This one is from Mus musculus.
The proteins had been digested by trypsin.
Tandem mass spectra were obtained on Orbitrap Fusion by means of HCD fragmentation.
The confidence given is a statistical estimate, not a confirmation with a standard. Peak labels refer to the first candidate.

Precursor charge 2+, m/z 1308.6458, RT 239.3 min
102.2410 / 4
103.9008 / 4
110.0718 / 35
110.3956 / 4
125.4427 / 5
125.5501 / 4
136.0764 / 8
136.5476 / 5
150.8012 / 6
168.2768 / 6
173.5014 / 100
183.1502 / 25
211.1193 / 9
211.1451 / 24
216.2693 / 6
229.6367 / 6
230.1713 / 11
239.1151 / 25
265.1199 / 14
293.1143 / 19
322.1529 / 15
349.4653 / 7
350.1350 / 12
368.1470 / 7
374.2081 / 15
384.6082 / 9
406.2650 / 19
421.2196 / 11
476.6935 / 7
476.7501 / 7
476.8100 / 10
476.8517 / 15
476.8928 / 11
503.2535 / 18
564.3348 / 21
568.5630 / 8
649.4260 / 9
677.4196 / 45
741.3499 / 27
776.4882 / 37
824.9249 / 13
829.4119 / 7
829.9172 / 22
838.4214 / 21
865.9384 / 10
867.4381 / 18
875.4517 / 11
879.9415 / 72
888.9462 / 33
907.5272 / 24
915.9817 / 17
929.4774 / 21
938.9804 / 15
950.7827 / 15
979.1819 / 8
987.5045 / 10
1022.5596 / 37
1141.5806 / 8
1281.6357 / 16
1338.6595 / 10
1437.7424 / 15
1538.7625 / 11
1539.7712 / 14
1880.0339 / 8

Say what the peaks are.
y3: 368.1470
y6: 741.3499
b1: 406.2650
b3: 564.3348
b4: 677.4196
b5: 776.4882
b6: 907.5272
b7: 1022.5596
b10: 1281.6357
b11: 1338.6595
b12: 1437.7424
b14(2+): 838.4214
b15(2+): 888.9462
y3-H2O: 350.1350
b14-H2O(2+): 829.4119
b15-H2O(2+): 879.9415
b16-H2O(2+): 929.4774
a4: 649.4260
internal PI-CO: 183.1502
internal TH-CO: 211.1193
internal PI: 211.1451
internal TH: 239.1151
internal YE-CO: 265.1199
internal YE: 293.1143
internal PIY: 374.2081
internal PIYE: 503.2535
immonium H: 110.0718
immonium Y: 136.0764

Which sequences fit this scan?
{"(tmtpro)-TTGIVMDSGDGVTHTVPIYEGY": "99%"}

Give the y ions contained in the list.
y3 and y6.